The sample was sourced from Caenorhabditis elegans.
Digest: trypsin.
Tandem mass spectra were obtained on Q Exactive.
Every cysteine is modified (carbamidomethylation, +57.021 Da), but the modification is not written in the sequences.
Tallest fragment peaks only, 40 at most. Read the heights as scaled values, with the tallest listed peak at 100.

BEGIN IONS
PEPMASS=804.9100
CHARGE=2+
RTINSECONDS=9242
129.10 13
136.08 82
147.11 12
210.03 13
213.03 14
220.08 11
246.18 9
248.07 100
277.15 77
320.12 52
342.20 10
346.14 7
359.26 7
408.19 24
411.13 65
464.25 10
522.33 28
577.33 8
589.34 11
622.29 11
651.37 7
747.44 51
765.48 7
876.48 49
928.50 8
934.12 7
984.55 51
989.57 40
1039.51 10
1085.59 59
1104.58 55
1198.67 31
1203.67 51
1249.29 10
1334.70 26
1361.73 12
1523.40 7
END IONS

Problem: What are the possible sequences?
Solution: SCYLTGYLEYLVK
Confidence in the match: 0.90

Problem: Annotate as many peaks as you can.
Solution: {"y1-H2O": 129.10, "Y immonium": 136.08, "y1": 147.11, "a2": 220.08, "y2": 246.18, "b2": 248.07, "int(YL)": 277.15, "y3": 359.26, "b3": 411.13, "y4": 522.33, "y5": 651.37, "y9": 1085.59, "y10": 1198.67, "y11": 1361.73}

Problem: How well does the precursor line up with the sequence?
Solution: A theoretical m/z of 804.9025 puts the error at +9.3 ppm.